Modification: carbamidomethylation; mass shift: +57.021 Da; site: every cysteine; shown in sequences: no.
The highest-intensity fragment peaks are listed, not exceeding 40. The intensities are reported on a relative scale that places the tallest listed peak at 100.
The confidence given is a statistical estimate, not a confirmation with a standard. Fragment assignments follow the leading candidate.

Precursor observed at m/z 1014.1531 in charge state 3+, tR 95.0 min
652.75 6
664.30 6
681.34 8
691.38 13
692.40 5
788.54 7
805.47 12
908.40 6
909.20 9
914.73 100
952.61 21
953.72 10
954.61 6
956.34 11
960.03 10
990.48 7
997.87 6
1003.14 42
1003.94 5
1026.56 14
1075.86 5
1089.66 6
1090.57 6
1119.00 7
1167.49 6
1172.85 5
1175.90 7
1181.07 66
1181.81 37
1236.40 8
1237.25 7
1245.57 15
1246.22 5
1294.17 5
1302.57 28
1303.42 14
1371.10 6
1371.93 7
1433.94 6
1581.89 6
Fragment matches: 664.30 -> b5-NH3, 681.34 -> b5, 691.38 -> y6, 692.40 -> y6 M+1, 805.47 -> y7, 952.61 -> y8, 953.72 -> y8 M+1, 956.34 -> b26^3, 990.48 -> b8, 1075.86 -> y20^2, 1089.66 -> y9, 1175.90 -> b21^2, 1181.07 -> y22^2, 1245.57 -> y23^2, 1302.57 -> y24^2, 1433.94 -> b26^2
Assignment: WNHNEPLVGQTALFESGAHFNPSQGFR, 0.99
Chemical formula: C137H194N40O40; Error: -0.0 ppm; Matched intensity: 41%; Bond coverage: 10 of 26; From protein: Uncharacterized protein (NWMN_2045, A0A0H3K9S4)

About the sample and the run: The sample originates from Staphylococcus aureus subsp. aureus str. Newman. Experimental condition: strain: Newman; material: cells; medium: chemically defined medium without methionine; treatment: methionine addition after methionine deprivation; dose: 10 mM methionine; time: 240 min after methionine addition; method: Orbitrap Elite, label-free. The peptides result from digestion with trypsin. Note that fragmentation was by CID. Fragments were measured at unit resolution, so match them within 0.5 m/z.